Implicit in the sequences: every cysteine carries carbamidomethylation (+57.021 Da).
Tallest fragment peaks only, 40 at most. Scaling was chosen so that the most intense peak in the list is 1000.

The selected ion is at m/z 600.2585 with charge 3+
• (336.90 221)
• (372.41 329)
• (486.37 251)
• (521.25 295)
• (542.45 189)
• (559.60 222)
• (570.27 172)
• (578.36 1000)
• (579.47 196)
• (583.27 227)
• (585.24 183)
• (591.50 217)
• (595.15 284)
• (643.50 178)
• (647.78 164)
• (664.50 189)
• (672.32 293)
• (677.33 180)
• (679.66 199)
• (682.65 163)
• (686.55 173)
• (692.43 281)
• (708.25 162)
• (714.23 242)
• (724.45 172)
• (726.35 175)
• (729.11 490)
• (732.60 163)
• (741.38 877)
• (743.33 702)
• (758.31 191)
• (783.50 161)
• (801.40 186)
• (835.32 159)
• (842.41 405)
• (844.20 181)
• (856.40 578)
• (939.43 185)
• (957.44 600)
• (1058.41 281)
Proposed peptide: CPHNYAVTDYGSCVR
P(correct): 99%
Other possibilities: n/a
Modified residues: only the fixed ones | Monoisotopic mass: 1797.7563 Da | Mass error: -1.5 ppm | Bonds covered: 7 of 14 | Neutral mass: 1797.754 Da | Order taken from the database: C1-Y5, S12-R15
Peak annotations: 521.25 is y4 | 578.36 is y5 | 741.38 is y6 | 856.40 is y7 | 957.44 is y8 | 672.32 is b5 | 336.90 is b5(2+) | 743.33 is b6 | 372.41 is b6(2+) | 842.41 is b7 | 1058.41 is b9 | 939.43 is y8-H2O | 726.35 is b6-NH3 | 579.47 is y5 13C

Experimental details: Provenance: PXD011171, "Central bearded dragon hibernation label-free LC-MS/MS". The specimen is from Pogona vitticeps. Tissue homogenized in RIPA buffer with protease inhibitors, trypsin digestion, nanoLC C18 60 min gradient, Orbitrap Fusion Lumos positive DDA, HCD with ion-trap MS2, label-free quantification, Mascot search. Protein cleavage by trypsin. Analysis was carried out on Orbitrap Fusion Lumos. MS2 resolution: low (0.5 m/z tolerance).